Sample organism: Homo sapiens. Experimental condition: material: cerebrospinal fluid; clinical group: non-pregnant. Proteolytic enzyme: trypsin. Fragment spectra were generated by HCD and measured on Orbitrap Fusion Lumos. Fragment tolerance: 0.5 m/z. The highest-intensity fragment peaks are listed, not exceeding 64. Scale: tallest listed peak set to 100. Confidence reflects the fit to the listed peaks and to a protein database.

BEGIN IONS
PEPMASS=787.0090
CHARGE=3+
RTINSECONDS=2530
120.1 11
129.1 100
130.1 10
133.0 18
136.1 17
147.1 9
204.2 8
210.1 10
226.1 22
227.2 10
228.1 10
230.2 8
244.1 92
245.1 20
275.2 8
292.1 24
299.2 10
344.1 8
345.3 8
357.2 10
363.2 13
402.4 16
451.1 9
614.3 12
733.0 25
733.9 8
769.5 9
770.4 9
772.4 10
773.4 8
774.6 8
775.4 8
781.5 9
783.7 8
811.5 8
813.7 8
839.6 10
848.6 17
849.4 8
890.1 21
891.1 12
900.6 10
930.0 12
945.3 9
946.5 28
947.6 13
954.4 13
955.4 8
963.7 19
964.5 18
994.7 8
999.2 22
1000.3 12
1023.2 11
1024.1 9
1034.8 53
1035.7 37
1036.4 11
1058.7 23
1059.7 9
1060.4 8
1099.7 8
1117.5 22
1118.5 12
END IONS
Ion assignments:
120.1	imm F
129.1	y1-H2O+
136.1	imm Y
147.1	y1+
226.1	b2-H2O+
244.1	b2+
344.1	a4+
402.4	y3+
848.6	y7+ or y15++
930.0	y16++
947.6	y8+
994.7	y17++
1023.2	y18++
1058.7	y19++
Candidate: DQAGEYECSAENDVSFPDVRK
Confidence: 0.99
Formula: C98H147N27O39S | Theoretical neutral mass: 2358.0070 Da | Matched intensity: 35% | Bond coverage: 7 of 20 | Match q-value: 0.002 | Protein: Neuronal growth regulator 1 (NEGR1, Q7Z3B1) | Protein positions: 196-216 | Species: Homo sapiens | Order not fixed by the main ion series: D1-Q2, Y6-D13, V14-D18, V19-R20